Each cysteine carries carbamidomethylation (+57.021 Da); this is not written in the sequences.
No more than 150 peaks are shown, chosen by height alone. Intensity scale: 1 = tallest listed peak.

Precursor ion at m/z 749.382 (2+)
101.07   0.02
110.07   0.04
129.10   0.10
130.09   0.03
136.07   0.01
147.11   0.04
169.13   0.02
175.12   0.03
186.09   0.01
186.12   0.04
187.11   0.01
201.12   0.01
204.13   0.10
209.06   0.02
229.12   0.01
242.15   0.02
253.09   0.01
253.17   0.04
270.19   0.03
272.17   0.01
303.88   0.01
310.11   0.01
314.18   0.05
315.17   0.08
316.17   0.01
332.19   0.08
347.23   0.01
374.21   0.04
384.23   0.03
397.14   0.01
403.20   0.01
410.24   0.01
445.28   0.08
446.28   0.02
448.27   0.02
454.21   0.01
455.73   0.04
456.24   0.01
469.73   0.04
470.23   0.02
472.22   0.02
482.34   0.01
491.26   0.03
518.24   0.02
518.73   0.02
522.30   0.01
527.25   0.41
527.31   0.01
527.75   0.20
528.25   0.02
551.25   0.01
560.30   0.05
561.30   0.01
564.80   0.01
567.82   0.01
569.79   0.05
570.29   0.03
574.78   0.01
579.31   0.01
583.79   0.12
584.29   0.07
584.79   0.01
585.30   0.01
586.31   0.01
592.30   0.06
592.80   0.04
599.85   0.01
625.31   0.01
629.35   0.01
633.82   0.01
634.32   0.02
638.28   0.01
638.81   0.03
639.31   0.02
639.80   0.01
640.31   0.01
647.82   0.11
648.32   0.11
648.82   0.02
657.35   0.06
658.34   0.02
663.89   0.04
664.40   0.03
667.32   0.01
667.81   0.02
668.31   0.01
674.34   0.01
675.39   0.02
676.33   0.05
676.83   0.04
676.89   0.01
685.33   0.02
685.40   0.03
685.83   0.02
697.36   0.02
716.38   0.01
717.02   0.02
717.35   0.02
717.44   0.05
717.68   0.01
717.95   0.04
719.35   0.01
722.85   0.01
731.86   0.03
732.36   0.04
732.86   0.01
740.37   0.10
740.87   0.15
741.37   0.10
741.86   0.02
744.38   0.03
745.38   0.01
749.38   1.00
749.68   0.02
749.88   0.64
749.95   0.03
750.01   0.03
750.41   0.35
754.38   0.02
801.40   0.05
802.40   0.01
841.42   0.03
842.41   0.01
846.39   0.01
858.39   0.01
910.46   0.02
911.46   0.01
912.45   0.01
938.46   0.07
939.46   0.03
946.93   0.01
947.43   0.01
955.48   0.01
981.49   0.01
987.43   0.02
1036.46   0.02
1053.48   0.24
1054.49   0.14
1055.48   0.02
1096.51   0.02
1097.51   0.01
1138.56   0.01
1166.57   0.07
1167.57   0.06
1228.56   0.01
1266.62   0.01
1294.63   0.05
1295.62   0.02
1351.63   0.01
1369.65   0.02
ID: LRNW[Oxidation]ASGHDLQGK
Confidence: probable
Mods: oxidation on W4 | Cleavages seen: 11 of 12 | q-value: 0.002 | Species: Homo sapiens | Measured neutral mass: 1496.749 Da
Interpreted peaks: prec 2+ 749.38; prec 2+ iso1 749.88; b9 2+ 527.25; b9 1053.48; b9 2+ iso1 527.75; prec-NH3 2+ 740.87; b9 iso1 1054.49; b10 2+ 583.79; b11 2+ 647.82; b11 2+ iso1 648.32; y1-H2O 129.10; prec-H2O 2+ 740.37; y2 204.13; prec-NH3 2+ iso1 741.37; y4 445.28; y3-NH3 315.17; y3 332.19; b10 1166.57; b8 938.46; b10 2+ iso1 584.29; b5 657.35; b10 iso1 1167.57; b12 2+ 676.33; y5 560.30; b7 801.40; y3-H2O 314.18; b11 1294.63; b12 2+ iso1 676.83; b8 2+ 469.73; immonium H 110.07; b2-NH3 253.17; y1 147.11; y2-H2O 186.12; b6 744.38; b3 384.23; b8 iso1 939.46; b2 270.19; y8 841.42; y1-NH3 130.09; b11-H2O 2+ 638.81; a8 910.46; b9 2+ iso2 528.25; b9 iso2 1055.48; b5 iso1 658.34; b9-NH3 1036.46; y7 754.38; y6 697.36; y10-H2O 1096.51; b11 2+ iso2 648.82; b9-H2O 2+ 518.24; b8 2+ iso1 470.23; immonium Q 101.07; b11-H2O 2+ iso1 639.31; y4 iso1 446.28; b12-NH3 2+ 667.81; b9-H2O 2+ iso1 518.73; LQ internal 242.15; b4 586.31; y9 912.45; b10-H2O 2+ 574.78; b12-H2O 2+ 667.32; b10 2+ iso2 584.79; b7 iso1 802.40; QG internal 186.09; y11 1228.56; GHD internal 310.11; b6 iso1 745.38; SGHD internal 397.14; DL internal 229.12; y3-NH3 iso1 316.17; y5 iso1 561.30; y10-H2O iso1 1097.51; a8 iso1 911.46; a6 716.38; HD internal 253.09; DL-CO internal 201.12; b11-H2O 2+ iso2 639.80; y2-NH3 187.11; b11-H2O 2+ iso3 640.31

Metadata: Species: Homo sapiens. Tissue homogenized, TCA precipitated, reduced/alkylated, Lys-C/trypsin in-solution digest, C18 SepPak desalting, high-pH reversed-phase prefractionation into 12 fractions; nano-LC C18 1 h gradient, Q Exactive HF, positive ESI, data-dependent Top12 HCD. Recorded for this sample: material: right atrium biopsy; clinical group: mitral valve regurgitation; fraction: 7. Proteolysis: trypsin. The fragments were produced by HCD.